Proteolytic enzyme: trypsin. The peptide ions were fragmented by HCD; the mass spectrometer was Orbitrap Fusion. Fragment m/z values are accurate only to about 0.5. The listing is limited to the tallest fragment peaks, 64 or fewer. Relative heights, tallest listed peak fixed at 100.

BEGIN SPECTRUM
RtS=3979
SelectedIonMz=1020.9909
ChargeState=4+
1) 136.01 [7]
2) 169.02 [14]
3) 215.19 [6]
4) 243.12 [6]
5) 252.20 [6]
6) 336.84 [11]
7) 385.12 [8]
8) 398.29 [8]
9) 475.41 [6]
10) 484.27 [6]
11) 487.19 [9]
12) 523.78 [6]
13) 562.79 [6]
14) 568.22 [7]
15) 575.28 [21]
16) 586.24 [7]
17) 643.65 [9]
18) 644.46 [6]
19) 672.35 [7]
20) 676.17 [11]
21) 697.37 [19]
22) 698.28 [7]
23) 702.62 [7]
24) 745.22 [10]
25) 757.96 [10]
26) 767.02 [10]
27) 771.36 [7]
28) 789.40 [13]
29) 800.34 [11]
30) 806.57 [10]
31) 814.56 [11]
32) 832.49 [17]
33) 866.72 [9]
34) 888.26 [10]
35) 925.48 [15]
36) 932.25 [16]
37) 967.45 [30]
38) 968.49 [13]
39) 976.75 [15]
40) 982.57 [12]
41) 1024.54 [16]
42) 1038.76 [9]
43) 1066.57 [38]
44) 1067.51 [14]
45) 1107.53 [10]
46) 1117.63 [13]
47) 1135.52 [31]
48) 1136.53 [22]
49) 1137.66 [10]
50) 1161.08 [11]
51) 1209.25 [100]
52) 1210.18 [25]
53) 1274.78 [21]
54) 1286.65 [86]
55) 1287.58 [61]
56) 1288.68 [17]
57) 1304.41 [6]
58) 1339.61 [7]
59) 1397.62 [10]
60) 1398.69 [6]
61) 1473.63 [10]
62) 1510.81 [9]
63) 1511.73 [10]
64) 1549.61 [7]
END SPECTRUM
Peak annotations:
m/z 136.01: imm. Y
m/z 336.84: b6++
m/z 385.12: b7++
m/z 484.27: b9++
m/z 487.19: b4-NH3
m/z 568.22: b11++
m/z 575.28: b5
m/z 672.35: b6
m/z 745.22: y19+++
m/z 767.02: b15++
m/z 800.34: y6
m/z 806.57: y21+++
m/z 832.49: b16++
m/z 967.45: b9
m/z 968.49: b9 isotope
m/z 982.57: y26+++
m/z 1038.76: y28+++
m/z 1066.57: y18++
m/z 1107.53: a11
m/z 1135.52: b11
m/z 1136.53: b11 isotope
m/z 1209.25: y21++
m/z 1274.78: y22++
m/z 1286.65: b13-NH3
m/z 1287.58: b13-NH3 isotope
m/z 1397.62: y11
m/z 1398.69: y11 isotope
m/z 1473.63: y26++
m/z 1511.73: y12
Ranked matches:
* RPSYAPPPTPAPATQMPSTPGFVGYNPYSHLAYNNYR selected as M+1: 0.45
* RPSYAPPPTPAPATQMPSTPGFVGYN[Deamidated]PYSHLAYNNYR: 0.10
* RPSYAPPPTPAPATQ[Deamidated]MPSTPGFVGYNPYSHLAYNNYR: 0.05
* another sequence or form: 0.40
Precursor neutral mass: 4079.934 Da (M+1 peak)